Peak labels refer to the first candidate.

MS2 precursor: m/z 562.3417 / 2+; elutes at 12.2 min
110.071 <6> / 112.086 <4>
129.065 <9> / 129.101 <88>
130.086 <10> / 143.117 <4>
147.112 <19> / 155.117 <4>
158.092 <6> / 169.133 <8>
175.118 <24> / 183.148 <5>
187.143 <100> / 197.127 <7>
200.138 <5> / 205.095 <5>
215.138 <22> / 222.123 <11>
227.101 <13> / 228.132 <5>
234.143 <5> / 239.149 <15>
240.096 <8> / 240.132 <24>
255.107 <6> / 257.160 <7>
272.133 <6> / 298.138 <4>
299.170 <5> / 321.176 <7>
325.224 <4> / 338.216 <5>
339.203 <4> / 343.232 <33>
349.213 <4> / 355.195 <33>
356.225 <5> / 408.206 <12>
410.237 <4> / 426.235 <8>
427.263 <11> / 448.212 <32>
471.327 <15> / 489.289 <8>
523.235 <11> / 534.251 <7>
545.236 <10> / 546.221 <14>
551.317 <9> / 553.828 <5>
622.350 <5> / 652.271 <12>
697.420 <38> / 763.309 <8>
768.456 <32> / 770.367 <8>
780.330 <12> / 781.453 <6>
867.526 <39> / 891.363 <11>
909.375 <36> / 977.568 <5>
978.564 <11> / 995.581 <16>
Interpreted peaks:
129.101 → y1-H2O
130.086 → y1-NH3
147.112 → y1
239.149 → b2-H2O
240.132 → b2-NH3
257.160 → b2
298.138 → APE internal
299.170 → QVA internal
325.224 → y3-H2O
338.216 → b3-H2O
339.203 → b3-NH3
343.232 → y3
349.213 → y6^2
355.195 → PEK internal
356.225 → b3
410.237 → b4-NH3
426.235 → APEK internal
427.263 → b4
471.327 → y4
489.289 → b9^2
551.317 → PEKPV internal
553.828 → prec-NH3^2
697.420 → y6
768.456 → y7
781.453 → b7
867.526 → y8
977.568 → b9
978.564 → y9-NH3
995.581 → y9
Leading candidate: KQVAPEKPVK [very strong, 99%]
Elemental formula: C51H90N14O14; Precursor mass error: -6.4 ppm; Protein match: Activated RNA polymerase II transcriptional coactivator p15 (SUB1, P53999); Position in protein: 29-38; Protein's organism: Homo sapiens; Observed mass: 1122.669 Da; Residues the ladder does not order: P5-E6, P8-V9

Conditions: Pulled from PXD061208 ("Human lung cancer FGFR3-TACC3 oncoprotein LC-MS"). The origin of the sample is Homo sapiens. The study looks for interaction partners that may mediate oncogenesis driven by the FGFR3-TACC3 fusion in lung cancer. FLAG immunoprecipitates from A549 cells expressing FGFR3 or one of two FGFR3-TACC3 fusion variants (FTS, FTL) were analysed by label-free quantitative proteomics. The sample: strain: A549; material: cell lysate immunoprecipitate; extract: anti-FLAG immunoprecipitation. Enzyme: trypsin. Spectra from Orbitrap Exploris 480, fragmentation method HCD.